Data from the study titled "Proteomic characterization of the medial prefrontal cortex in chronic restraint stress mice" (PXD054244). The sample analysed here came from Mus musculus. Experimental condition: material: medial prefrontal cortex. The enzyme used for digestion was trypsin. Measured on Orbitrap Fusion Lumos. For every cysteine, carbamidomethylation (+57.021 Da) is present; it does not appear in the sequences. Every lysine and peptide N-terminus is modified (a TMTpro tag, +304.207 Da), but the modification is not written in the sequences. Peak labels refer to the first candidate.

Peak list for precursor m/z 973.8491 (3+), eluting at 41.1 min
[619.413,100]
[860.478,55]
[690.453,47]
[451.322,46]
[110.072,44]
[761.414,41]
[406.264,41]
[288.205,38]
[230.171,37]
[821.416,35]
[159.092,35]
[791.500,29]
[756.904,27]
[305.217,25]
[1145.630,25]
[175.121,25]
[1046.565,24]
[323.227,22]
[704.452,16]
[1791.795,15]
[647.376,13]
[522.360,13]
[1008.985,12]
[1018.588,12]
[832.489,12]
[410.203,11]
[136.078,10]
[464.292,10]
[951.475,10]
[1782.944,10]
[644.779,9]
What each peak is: 451.322: y1+ +K; 522.360: y2+ +A; 619.413: y3+ +P; 690.453: y4+ +A; 791.500: y5+ +T; 406.264: b1+ +T; 647.376: b4+ +PSG; 761.414: b5+ +N; 860.478: b6+ +V; 1046.565: b7+ +W; 1145.630: b8+ +V; 821.416: b12++; 832.489: a6+; 110.072: imm H; 159.092: imm W; 305.217: tag ion
Peptide candidates:
- TPSGNVWVTHEEMENLTAPAK, 99%
Modifications: only the fixed ones | Theoretical neutral mass: 2918.5093 Da | Error: +5.5 ppm | Share of listed intensity explained: 69% | Bonds covered: 12 of 20 | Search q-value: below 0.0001 | Source protein: Liprin-alpha-2 (Ppfia2, Q8BSS9) | Protein positions: 975-995 | Taxon: Mus musculus